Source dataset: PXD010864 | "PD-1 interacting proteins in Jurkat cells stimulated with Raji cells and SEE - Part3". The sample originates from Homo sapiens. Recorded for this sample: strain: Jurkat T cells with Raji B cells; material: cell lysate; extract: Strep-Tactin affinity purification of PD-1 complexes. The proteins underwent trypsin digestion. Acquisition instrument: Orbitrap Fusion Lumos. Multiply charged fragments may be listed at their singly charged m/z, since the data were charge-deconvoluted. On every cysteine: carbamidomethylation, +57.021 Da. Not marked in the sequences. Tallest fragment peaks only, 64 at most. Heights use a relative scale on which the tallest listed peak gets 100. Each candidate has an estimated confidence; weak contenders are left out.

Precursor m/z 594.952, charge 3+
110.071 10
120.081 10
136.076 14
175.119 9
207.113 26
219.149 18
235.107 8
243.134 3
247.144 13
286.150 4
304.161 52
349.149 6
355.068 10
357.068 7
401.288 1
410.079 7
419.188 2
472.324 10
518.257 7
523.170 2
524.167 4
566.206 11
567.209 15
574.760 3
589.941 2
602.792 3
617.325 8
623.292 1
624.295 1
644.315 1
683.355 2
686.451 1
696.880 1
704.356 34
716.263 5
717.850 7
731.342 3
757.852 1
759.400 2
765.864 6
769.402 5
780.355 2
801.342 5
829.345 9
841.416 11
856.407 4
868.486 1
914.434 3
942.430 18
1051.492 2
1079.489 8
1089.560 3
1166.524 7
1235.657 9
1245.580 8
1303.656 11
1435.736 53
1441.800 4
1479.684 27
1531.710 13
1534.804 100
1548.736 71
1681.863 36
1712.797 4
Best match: AYNMVDIIHSVVDER and a sodium ion in place of a proton (+21.982 Da), position not fixed by the fragments
Confidence: 0.90
Next best: none in contention
Taxon: Homo sapiens
Fragment assignments:
110.071 10 imm H
120.081 10 ?
136.076 14 imm Y
175.119 9 y1
207.113 26 a2
219.149 18 ?
235.107 8 b2
243.134 3 ?
247.144 13 ?
286.150 4 y2-H2O
304.161 52 y2
349.149 6 b3
355.068 10 ?
357.068 7 ?
401.288 1 ?
410.079 7 ?
419.188 2 y3
472.324 10 ?
518.257 7 y4
523.170 2 ?
524.167 4 ?
566.206 11 ?
567.209 15 ?
574.760 3 b10-H2O++
589.941 2 ?
602.792 3 y10++
617.325 8 y5
623.292 1 ?
624.295 1 b11-H2O++
644.315 1 ?
683.355 2 ?
686.451 1 ?
696.880 1 ?
704.356 34 y6
716.263 5 b6
717.850 7 y12++
731.342 3 b13-H2O++
757.852 1 ?
759.400 2 ?
765.864 6 y13-H2O++
769.402 5 ?
780.355 2 ?
801.342 5 ?
829.345 9 b7
841.416 11 y7
856.407 4 y14++
868.486 1 ?
914.434 3 a8
942.430 18 b8
1051.492 2 a9
1079.489 8 b9
1089.560 3 ?
1166.524 7 b10
1235.657 9 ?
1245.580 8 ?
1303.656 11 y11
1435.736 53 ?
1441.800 4 ?
1479.684 27 b13
1531.710 13 y13-NH3
1534.804 100 ?
1548.736 71 y13
1681.863 36 ?
1712.797 4 ?